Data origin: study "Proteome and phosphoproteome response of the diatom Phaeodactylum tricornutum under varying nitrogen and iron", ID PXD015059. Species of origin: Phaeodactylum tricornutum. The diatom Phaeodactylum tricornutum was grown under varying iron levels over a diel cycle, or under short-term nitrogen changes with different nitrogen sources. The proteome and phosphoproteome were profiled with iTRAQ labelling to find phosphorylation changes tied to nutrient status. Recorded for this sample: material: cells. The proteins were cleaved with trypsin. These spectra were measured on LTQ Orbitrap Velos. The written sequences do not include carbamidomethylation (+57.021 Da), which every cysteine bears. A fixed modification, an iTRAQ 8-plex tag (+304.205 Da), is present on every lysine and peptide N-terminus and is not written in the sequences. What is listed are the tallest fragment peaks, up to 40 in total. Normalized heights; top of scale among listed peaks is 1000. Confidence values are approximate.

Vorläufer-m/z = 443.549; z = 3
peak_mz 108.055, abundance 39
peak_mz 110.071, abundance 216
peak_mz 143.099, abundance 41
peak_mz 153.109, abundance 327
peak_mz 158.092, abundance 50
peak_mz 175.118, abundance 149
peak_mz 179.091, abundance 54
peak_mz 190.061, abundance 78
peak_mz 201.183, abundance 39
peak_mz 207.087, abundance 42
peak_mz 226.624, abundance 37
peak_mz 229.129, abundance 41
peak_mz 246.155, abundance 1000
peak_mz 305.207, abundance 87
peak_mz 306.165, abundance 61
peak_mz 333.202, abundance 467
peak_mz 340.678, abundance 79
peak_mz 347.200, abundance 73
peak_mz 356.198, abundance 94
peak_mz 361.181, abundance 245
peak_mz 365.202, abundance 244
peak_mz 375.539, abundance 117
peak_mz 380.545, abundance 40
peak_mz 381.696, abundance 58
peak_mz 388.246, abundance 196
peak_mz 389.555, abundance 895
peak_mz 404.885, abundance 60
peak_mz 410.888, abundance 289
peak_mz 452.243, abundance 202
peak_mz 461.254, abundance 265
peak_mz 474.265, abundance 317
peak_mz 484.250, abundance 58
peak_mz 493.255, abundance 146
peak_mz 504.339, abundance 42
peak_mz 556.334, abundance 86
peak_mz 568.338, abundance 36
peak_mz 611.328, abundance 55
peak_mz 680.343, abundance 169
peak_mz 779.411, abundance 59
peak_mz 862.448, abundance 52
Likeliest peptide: M[Oxidation]VS[Phospho]HLDAR
Estimated confidence: 99%
Molecular formula: C45[13C]7H90N16[15N]O19PS
Monoisotopic mass: 1327.6262 Da
Intensity explained: 47%
Backbone bonds with an ion: 6 of 7
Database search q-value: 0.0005
Protein: DIS3-like exonuclease 1 (PTTT1_LOCUS26609, A0A8J9SNE8)
Location: 200-207
Taxon: Phaeodactylum tricornutum
Neutral mass: 1327.625 Da
Fragment assignments:
peak_mz 108.055, abundance 39, label ?
peak_mz 110.071, abundance 216, label Imm-H
peak_mz 143.099, abundance 41, label ?
peak_mz 153.109, abundance 327, label ?
peak_mz 158.092, abundance 50, label y1-NH3
peak_mz 175.118, abundance 149, label y1
peak_mz 179.091, abundance 54, label ?
peak_mz 190.061, abundance 78, label ?
peak_mz 201.183, abundance 39, label ?
peak_mz 207.087, abundance 42, label ?
peak_mz 226.624, abundance 37, label ?
peak_mz 229.129, abundance 41, label y2-NH3
peak_mz 246.155, abundance 1000, label y2
peak_mz 305.207, abundance 87, label ?
peak_mz 306.165, abundance 61, label y5 2+
peak_mz 333.202, abundance 467, label ?
peak_mz 340.678, abundance 79, label y6-H3PO4 2+
peak_mz 347.200, abundance 73, label ?
peak_mz 356.198, abundance 94, label ?
peak_mz 361.181, abundance 245, label y3
peak_mz 365.202, abundance 244, label ?
peak_mz 375.539, abundance 117, label ?
peak_mz 380.545, abundance 40, label ?
peak_mz 381.696, abundance 58, label ?
peak_mz 388.246, abundance 196, label ?
peak_mz 389.555, abundance 895, label ?
peak_mz 404.885, abundance 60, label ?
peak_mz 410.888, abundance 289, label prec-H3PO4 3+
peak_mz 452.243, abundance 202, label b1
peak_mz 461.254, abundance 265, label ?
peak_mz 474.265, abundance 317, label y4
peak_mz 484.250, abundance 58, label ?
peak_mz 493.255, abundance 146, label b6-H3PO4 2+
peak_mz 504.339, abundance 42, label ?
peak_mz 556.334, abundance 86, label ?
peak_mz 568.338, abundance 36, label ?
peak_mz 611.328, abundance 55, label y5
peak_mz 680.343, abundance 169, label y6-H3PO4
peak_mz 779.411, abundance 59, label y7-H3PO4
peak_mz 862.448, abundance 52, label ?